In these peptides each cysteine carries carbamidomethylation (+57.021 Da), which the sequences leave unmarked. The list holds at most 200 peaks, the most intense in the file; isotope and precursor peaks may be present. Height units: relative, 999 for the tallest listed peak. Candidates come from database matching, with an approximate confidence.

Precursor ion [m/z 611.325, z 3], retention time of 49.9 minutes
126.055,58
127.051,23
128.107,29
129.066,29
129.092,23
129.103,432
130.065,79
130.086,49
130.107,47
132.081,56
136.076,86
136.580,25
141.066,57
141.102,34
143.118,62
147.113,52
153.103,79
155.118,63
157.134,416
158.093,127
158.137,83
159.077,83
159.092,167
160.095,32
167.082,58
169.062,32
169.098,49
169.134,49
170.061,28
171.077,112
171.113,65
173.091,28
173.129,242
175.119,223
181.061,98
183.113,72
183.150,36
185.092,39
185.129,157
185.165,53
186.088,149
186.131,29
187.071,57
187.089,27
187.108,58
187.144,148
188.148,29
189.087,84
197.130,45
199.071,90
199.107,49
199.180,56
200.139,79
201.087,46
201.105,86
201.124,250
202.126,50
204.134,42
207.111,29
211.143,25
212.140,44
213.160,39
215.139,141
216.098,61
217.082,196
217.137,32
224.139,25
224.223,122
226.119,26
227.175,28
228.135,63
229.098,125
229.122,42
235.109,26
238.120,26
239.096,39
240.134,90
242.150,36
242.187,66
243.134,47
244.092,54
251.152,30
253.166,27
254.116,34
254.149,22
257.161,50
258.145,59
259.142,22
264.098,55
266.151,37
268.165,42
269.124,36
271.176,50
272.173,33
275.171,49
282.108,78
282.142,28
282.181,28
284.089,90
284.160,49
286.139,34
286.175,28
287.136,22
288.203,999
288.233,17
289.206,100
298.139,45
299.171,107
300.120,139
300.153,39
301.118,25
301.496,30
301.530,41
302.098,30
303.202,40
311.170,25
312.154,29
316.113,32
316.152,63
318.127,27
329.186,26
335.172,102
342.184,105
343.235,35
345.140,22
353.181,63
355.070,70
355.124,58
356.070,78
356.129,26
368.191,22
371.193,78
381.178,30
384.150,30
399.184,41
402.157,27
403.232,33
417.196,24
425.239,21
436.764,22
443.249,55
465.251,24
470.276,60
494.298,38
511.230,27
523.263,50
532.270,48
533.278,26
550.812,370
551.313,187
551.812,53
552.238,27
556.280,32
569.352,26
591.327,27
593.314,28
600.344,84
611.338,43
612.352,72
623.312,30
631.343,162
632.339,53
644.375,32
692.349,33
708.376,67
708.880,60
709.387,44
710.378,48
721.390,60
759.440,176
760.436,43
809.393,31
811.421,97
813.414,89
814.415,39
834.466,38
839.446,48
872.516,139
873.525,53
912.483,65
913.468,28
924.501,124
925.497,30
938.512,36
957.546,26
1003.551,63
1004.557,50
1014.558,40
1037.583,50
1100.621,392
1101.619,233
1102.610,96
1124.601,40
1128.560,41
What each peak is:
y1 +R: 175.119
y2 +L: 288.203
y3 +D: 403.232
y4 +E: 532.270
y5 +V: 631.343
y6 +K: 759.440
y7 +L: 872.516
y7(2+): 436.764
y8 +M: 1003.551
y9 +P: 1100.621
y9(2+): 550.812
y10(2+) +V: 600.344
y12(2+) +TD: 708.376
b2 +ES: 217.082
b3 +T: 318.127
b4 +V: 417.196
y1-17: 158.093
y2-17: 271.176
b2-18: 199.071
b3-18: 300.120
b4-18: 399.184
a2: 189.087
VTD-18 internal: 298.139
DVP internal: 312.154
VTD internal: 316.152
PML internal: 342.184
PMLKV internal: 569.352
y2 13C: 289.206
y4 13C: 533.278
y9(2+) 13C: 551.313
y9(2+) 13C2: 551.812
y12(2+) 13C: 708.880
y12(2+) 13C2: 709.387
y7 13C: 873.525
y8 13C: 1004.557
y9 13C: 1101.619
Rank 1: ESTVTDVPMLKVEDLR
How sure: 0.99
Modified residues: none | Monoisotopic mass: 1830.9397 Da | Explained intensity: 33% | Bonds covered: 13 of 15 | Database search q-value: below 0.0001

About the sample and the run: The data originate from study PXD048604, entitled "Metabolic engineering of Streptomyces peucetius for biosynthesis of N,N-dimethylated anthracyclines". Organism(s): Streptomyces peucetius subsp. caesius. The peptides result from digestion with trypsin. MS2 spectra: HCD, acquired on Q Exactive HF.